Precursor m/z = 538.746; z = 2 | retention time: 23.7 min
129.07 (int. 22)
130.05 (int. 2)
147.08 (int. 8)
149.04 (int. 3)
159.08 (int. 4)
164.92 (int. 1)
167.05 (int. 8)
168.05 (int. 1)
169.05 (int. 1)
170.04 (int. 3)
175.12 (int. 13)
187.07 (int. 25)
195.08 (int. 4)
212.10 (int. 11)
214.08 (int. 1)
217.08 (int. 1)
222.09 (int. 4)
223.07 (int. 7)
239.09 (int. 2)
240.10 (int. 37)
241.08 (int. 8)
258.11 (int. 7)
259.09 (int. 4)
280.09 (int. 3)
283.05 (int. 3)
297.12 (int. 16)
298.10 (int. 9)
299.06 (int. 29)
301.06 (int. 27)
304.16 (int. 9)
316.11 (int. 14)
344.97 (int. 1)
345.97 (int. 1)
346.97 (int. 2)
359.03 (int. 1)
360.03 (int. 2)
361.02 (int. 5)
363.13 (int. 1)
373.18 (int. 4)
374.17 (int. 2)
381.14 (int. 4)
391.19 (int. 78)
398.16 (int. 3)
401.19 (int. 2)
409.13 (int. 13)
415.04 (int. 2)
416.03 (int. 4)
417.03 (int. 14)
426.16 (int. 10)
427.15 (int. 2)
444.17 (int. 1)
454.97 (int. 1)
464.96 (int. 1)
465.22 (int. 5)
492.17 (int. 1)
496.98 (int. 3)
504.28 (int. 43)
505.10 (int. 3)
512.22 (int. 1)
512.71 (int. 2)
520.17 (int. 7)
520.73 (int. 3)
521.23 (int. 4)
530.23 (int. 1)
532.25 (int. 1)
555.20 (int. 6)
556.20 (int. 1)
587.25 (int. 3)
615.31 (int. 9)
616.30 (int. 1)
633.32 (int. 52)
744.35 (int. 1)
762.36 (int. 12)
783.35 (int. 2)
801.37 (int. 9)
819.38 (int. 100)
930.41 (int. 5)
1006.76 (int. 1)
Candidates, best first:
#1 EQGEEISER (0.99)
PTMs: none
Molecular formula: C42H69N13O20
Backbone bonds with an ion: 7 of 8
Protein's organism: Homo sapiens
Neutral mass: 1075.477 Da
Residues the ladder does not order: E1-Q2
Fragment assignments: y1 +R at 175.12 | y2 +E at 304.16 | y3 +S at 391.19 | y4 +I at 504.28 | y5 +E at 633.32 | y6 +E at 762.36 | y7 +G at 819.38 | b2 +EQ at 258.11 | b4 +GE at 444.17 | y3-H2O at 373.18 | y3-NH3 at 374.17 | y5-H2O at 615.31 | y6-H2O at 744.35 | y7-H2O at 801.37 | y7-H2O++ at 401.19 | y8-NH3 at 930.41 | y8-H2O++ at 465.22 | b2-H2O at 240.10 | b2-NH3 at 241.08 | b3-H2O at 297.12 | b3-NH3 at 298.10 | b4-H2O at 426.16 | b4-NH3 at 427.15 | b5-H2O at 555.20 | prec-NH3++ at 530.23 | internal GE-CO at 159.08 | internal GE at 187.07 | internal SE at 217.08 | internal EE at 259.09 | internal GEE at 316.11

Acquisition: The sample under study is from Homo sapiens. For digestion, trypsin was used. Fragmentation mode: HCD.